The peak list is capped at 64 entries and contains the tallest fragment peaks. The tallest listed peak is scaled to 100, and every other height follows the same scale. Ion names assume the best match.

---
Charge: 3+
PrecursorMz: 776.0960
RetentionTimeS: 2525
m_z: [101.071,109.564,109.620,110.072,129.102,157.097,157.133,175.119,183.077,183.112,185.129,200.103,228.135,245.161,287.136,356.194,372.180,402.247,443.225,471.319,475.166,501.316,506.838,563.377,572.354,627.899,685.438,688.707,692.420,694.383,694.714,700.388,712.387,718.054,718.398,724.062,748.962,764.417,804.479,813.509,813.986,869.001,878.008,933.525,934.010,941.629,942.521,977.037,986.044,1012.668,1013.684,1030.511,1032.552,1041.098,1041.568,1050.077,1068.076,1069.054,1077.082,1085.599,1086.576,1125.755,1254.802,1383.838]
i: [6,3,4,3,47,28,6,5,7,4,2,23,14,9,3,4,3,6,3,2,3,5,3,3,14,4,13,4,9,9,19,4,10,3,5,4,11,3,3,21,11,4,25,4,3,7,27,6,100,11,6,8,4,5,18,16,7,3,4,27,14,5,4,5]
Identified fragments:
- y18(2+), 986.044
- a2, 129.102
- b2, 157.097
- y17(2+), 942.521
- y20(2+), 1085.599
- y16(2+), 878.008
- int(AQ), 200.103
- y19-NH3(2+), 1041.568
- y19(2+), 1050.077
- y6, 572.354
- b3, 228.135
- y7, 685.438
- y10, 1012.668
- y14(2+), 748.962
- y13(2+), 692.420
- b21-NH3(2+), 1068.076
- y9, 941.629
- y4, 402.247
- y18-H2O(2+), 977.037
- imm. Q, 101.071
- int(IA-CO), 157.133
- y13, 1383.838
- y5, 501.316
- y1, 175.119
- y11, 1125.755
- y20(3+), 724.062
- b4, 356.194
- y17-H2O(2+), 933.525
- y20-NH3(2+), 1077.082
- y12, 1254.802
- y19(3+), 700.388
- y12(2+), 627.899
- y16-H2O(2+), 869.001
- y10(2+), 506.838
- y17-NH3(2+), 934.010
- int(AQS), 287.136
- int(SEEE), 475.166
- y15-H2O(2+), 804.479
- y11(2+), 563.377
- int(EEI), 372.180
- b5, 443.225
- y9(2+), 471.319
- int(IA), 185.129
Top candidate: GVAQSEEEIEEIAKKIAVGAVR [0.99]
Monoisotopic mass: 2325.2540 Da
Matched intensity: 77%
Backbone bonds with an ion: 16 of 21
Protein: Arginine--tRNA ligase (argS, Q6LYG5)
Protein's organism: Methanococcus maripaludis
Order taken from the database: G1-V2, G19-V21

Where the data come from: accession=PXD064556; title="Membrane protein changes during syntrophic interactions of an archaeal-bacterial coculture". The study covers Nitratidesulfovibrio vulgaris str. Hildenborough and Methanococcus maripaludis S2. Conditions of this sample: treatment: monoculture; material: whole cells; medium: CCMA medium, anaerobic, 37 °C; time: stationary phase. Proteolytic enzyme: trypsin. Precursors were fragmented using HCD; instrument: Orbitrap Exploris 480.